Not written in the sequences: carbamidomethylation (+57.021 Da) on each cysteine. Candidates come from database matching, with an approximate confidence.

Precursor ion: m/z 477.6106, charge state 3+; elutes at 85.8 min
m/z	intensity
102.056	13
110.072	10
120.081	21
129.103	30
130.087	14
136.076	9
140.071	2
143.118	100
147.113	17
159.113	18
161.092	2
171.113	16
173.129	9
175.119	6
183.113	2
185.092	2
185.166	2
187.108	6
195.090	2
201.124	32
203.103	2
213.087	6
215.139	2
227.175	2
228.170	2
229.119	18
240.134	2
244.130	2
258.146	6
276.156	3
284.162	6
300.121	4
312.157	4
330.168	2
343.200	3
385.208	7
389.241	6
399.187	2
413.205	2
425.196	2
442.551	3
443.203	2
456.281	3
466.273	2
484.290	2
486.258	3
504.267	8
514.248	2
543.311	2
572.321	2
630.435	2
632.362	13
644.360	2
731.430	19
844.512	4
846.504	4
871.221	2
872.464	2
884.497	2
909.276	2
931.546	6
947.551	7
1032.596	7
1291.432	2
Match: GIVETSIVKDIEK
Estimated confidence: confident
Elemental formula: C63H111N15O22
Intensity explained: 69%
From protein: Flagellin (HMPREF9195_00385, A0AA87NND2)
Order taken from the database: G1-I2, V3-E4
Assigned peaks:
102.056	13	E immonium
110.072	10	n/a
120.081	21	n/a
129.103	30	y1-H2O
130.087	14	y1-NH3
136.076	9	n/a
140.071	2	n/a
143.118	100	a2
147.113	17	y1
159.113	18	n/a
161.092	2	n/a
171.113	16	b2
173.129	9	internal SI-CO
175.119	6	n/a
183.113	2	internal SI-H2O
185.092	2	n/a
185.166	2	n/a
187.108	6	n/a
195.090	2	n/a
201.124	32	internal SI
203.103	2	n/a
213.087	6	n/a
215.139	2	n/a
227.175	2	n/a
228.170	2	internal VK
229.119	18	internal VE
240.134	2	n/a
244.130	2	internal KD
258.146	6	y2-H2O
276.156	3	y2
284.162	6	n/a
300.121	4	n/a
312.157	4	internal VET-H2O
330.168	2	internal VET
343.200	3	internal VKD
385.208	7	n/a
389.241	6	y3
399.187	2	n/a
413.205	2	n/a
425.196	2	n/a
442.551	3	n/a
443.203	2	n/a
456.281	3	internal IVKD
466.273	2	y8^2
484.290	2	n/a
486.258	3	y4-H2O
504.267	8	y4
514.248	2	n/a
543.311	2	n/a
572.321	2	y10-H2O^2
630.435	2	n/a
632.362	13	y5
644.360	2	n/a
731.430	19	y6
844.512	4	y7
846.504	4	n/a
871.221	2	n/a
872.464	2	n/a
884.497	2	n/a
909.276	2	n/a
931.546	6	y8
947.551	7	n/a
1032.596	7	y9
1291.432	2	n/a

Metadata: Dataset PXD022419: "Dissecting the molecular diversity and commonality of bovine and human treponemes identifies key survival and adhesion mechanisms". Sample conditions: organism: Treponema sp. T19; material: cell pellet. Proteins were digested with trypsin. The mass spectrometer was Q Exactive.